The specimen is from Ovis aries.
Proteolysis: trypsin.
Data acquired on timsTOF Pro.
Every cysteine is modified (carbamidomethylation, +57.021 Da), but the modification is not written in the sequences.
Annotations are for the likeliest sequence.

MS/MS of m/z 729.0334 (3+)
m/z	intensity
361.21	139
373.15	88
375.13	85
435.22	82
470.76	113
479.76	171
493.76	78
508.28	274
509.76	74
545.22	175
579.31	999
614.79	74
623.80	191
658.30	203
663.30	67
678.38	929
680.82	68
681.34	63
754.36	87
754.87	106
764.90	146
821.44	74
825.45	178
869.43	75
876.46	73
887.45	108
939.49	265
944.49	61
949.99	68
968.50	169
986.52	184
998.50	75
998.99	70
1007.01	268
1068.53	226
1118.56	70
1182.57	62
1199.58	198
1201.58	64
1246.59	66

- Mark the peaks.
  361.21 y3 | 375.13 int. MEN | 435.22 b8-H2O++ | 493.76 b9++ | 508.28 y4 | 545.22 b5 | 579.31 y5 | 614.79 b11-H2O++ | 623.80 b11++ | 658.30 b6 | 678.38 y6 | 680.82 b12++ | 754.36 b13++ | 754.87 b13++ M+1 | 825.45 y7 | 869.43 b8-H2O | 876.46 y15-NH3++ | 887.45 b8 | 939.49 y8 | 968.50 b9-H2O | 986.52 b9 | 1007.01 y17++ | 1068.53 y9 | 1199.58 y10 | 1246.59 b11

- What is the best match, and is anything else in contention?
    ATDEQLKTVMENFVAFVDK (0.99)

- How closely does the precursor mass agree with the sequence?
  The expected m/z is 729.0330, making the error +0.5 ppm.